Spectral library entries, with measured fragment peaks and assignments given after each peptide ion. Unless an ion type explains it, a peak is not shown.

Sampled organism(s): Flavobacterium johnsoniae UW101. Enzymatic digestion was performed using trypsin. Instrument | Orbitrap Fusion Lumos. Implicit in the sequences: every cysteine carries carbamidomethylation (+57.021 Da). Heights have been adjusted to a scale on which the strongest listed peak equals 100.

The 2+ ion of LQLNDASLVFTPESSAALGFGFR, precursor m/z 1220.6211
```text
mz:175.118 int:7 <y1>
mz:225.122 int:6 <b2-NH3>
mz:230.076 int:6 <internal-ND>
mz:242.148 int:25 <b2>
mz:301.113 int:8 <internal-NDA>
mz:314.133 int:4 <internal-PES>
mz:343.159 int:7 <internal-LND>
mz:355.232 int:5 <b3>
mz:356.191 int:4 <internal-QLN>
mz:379.207 int:6 <y3>
mz:414.195 int:4 <internal-LNDA>
mz:583.294 int:11 <y5>
mz:767.413 int:7 <y7>
mz:838.446 int:7 <y8>
mz:1012.514 int:14 <y10>
mz:1238.606 int:100 <y12>
mz:1322.623 int:5 <y13-NH3>
mz:1339.652 int:40 <y13>
mz:1486.719 int:76 <y14>
mz:1585.786 int:39 <y15>
mz:1698.867 int:14 <y16>
mz:1785.899 int:17 <y17>
mz:1856.944 int:6 <y18>
```
Confidence: 0.99